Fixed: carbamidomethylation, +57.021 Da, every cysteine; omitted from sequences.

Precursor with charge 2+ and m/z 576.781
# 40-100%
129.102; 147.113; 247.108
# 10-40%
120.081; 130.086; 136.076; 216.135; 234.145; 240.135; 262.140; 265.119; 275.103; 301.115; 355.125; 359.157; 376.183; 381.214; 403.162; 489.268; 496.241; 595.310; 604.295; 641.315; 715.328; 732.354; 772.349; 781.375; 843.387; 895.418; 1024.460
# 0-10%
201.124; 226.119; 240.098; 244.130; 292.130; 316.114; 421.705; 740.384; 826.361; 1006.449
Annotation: 147.113 = y1, 234.145 = y2, 381.214 = y3, 496.241 = y4, 595.310 = y5, 781.375 = y7, 895.418 = y8, 1024.460 = y9, 772.349 = b7, 1006.449 = b9, 129.102 = y1-H2O, 130.086 = y1-NH3, 216.135 = y2-H2O, 240.135 = b2-H2O, 301.115 = internal ENG, 120.081 = Imm-F
Peptide call: KENGEVDFSK
Probability: 0.99
Other possibilities: -
Mods: none; Calculated mass: 1151.5459 Da; Share of listed intensity explained: 48%; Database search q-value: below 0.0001; Source protein: Asparagine--tRNA ligase (asnS, Q8RH70); Species: Fusobacterium nucleatum; Residues the ladder does not order: G4-E5

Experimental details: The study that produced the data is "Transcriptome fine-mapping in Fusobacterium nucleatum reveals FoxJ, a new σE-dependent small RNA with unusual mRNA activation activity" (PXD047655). Species: Fusobacterium nucleatum subsp. nucleatum ATCC 23726. Conditions of this sample: strain: ATCC 23726; material: cells; genome: NZ_CP028109.1. Protease for the digest: trypsin. Instrument: Orbitrap Fusion; fragmentation: HCD.